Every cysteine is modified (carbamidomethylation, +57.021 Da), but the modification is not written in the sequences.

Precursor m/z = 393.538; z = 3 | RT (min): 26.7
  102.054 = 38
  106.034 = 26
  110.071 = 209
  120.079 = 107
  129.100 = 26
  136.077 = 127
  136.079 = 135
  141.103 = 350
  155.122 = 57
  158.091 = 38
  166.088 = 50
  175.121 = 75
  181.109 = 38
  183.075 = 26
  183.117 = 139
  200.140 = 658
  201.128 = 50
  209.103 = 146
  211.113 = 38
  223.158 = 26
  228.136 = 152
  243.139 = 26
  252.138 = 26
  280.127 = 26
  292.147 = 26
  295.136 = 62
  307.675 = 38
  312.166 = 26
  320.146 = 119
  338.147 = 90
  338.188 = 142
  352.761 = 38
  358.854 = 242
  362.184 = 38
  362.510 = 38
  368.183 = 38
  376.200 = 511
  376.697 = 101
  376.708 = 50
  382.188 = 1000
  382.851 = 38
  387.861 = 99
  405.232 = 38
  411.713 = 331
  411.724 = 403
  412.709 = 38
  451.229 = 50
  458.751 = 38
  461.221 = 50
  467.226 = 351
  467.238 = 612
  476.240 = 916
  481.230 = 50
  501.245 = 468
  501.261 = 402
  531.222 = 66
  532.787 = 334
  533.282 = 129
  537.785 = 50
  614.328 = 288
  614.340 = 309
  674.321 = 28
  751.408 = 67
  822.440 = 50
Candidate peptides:
* NLEAHIYYR, confident, 99%
Modifications: none | Elemental formula: C54H79N15O15 | Share of listed intensity explained: 57% | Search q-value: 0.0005 | Neutral mass: 1177.592 Da
What each peak is:
imm(E)	102.05
imm(H)	110.07
imm(Y)	136.08
y1-NH3	158.09
y1	175.12
internal-AH-CO	181.11
a2	200.14
internal-AH	209.10
b2-NH3	211.11
b2	228.14
internal-LE	243.14
y4++	307.68
internal-EAH	338.15
y2	338.19
y5++	376.20
y5++ iso1	376.70
y5++ iso1	376.71
parent-NH3+++	387.86
y6++	411.71
b7-NH3++	412.71
internal-LEAH	451.23
y7-H2O++	467.24
y7++	476.24
y3	501.25
y8++	532.79
y8++ iso1	533.28
y4	614.33
y5	751.41
y6	822.44

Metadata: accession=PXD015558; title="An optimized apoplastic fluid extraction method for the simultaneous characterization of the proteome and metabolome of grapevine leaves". Taxon: Vitis vinifera. Recorded for this sample: material: leaf apoplastic fluid; extract: apoplastic proteins, methanol/ammonium acetate precipitated, in-gel trypsin digest. Digest: trypsin. Measured on TripleTOF 6600.